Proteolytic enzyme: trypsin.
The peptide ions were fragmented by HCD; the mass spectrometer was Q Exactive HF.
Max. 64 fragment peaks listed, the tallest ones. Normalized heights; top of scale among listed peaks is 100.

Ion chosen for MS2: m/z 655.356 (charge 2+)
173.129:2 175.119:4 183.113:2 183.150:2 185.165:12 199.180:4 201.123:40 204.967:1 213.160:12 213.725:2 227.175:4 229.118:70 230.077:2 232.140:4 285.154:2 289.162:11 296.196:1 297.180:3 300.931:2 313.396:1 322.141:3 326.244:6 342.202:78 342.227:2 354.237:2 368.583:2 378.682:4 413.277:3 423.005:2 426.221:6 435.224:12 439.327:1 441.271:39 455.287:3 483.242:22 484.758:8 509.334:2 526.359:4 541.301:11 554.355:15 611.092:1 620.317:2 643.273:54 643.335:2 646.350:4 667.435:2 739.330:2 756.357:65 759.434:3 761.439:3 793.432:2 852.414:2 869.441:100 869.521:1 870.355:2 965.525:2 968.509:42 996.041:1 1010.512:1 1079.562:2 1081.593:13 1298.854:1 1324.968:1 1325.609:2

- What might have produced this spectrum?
  DILVLIC(cam)GHGGR 99%

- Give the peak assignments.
  y1 = 175.119, int LV-CO = 185.165, int IL-CO = 199.180, a2 = 201.123, int LV = 213.160, int IL = 227.175, b2 = 229.118, y2 = 232.140, y3 = 289.162, y6++ = 322.141, int ILV = 326.244, b3 = 342.202, y7++ = 378.682, a4 = 413.277, y4 = 426.221, y8++ = 435.224, int ILVL = 439.327, b4 = 441.271, y5 = 483.242, y9++ = 484.758, a5 = 526.359, y10++ = 541.301, b5 = 554.355, y6 = 643.273, parent-H2O++ = 646.350, b6 = 667.435, y7-NH3 = 739.330, y7 = 756.357, y8-NH3 = 852.414, y8 = 869.441, y9 = 968.509, y10 = 1081.593

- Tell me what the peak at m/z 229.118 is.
  Ion: b2. m/z: 229.118. Corresponds to the first 2 residues (DI), charge 1+.

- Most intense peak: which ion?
  m/z 869.441 = y8; the last 8 residues (LICGHGGR), charge 1+.

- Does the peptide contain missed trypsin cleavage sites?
  None.